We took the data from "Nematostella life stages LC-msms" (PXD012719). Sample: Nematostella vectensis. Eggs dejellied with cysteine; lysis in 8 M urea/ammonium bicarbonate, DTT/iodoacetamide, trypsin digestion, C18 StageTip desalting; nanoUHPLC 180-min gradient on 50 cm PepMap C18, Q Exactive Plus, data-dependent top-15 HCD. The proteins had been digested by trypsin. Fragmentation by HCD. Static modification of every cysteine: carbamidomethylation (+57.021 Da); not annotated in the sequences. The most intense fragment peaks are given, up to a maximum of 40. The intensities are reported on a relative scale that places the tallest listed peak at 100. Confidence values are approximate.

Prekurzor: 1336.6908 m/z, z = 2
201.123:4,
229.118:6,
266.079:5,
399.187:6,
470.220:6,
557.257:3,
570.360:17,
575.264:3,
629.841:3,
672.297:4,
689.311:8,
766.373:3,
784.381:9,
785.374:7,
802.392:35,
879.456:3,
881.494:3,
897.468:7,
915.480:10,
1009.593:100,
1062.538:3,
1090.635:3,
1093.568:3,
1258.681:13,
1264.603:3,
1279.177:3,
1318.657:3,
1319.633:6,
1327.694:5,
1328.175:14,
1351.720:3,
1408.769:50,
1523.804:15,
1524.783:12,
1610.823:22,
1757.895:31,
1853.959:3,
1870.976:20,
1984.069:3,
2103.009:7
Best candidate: DISTASNIIFSN(deam)GNLDPWRPGGVLK - 0.90
Modifications: deamidation on N12 | Calculated monoisotopic mass: 2671.3606 Da | Precursor error: +2.4 ppm | From protein: Dipeptidyl peptidase 2 (NEMVEDRAFT_v1g84126, A7RK54) | Precursor neutral mass: 2671.367 Da | Residues the ladder does not order: S3-S6, G13-D16, P17-R19, P20-K25
Labelled peaks: y6 570.36; y9 1009.59; y13 1408.77; y14 1523.80; y15 1610.82; y16 1757.90; y16 2+ 879.46; y17 1870.98; y18 1984.07; y24 2+ 1279.18; b2 229.12; b6 575.26; b7 689.31; b8 802.39; b9 915.48; b10 1062.54; b12 1264.60; b19 2103.01; y17-NH3 1853.96; b4-H2O 399.19; b5-H2O 470.22; b6-H2O 557.26; b8-H2O 784.38; b8-NH3 785.37; b9-H2O 897.47; a2 201.12; p-H2O 2+ 1327.69; p-NH3 2+ 1328.18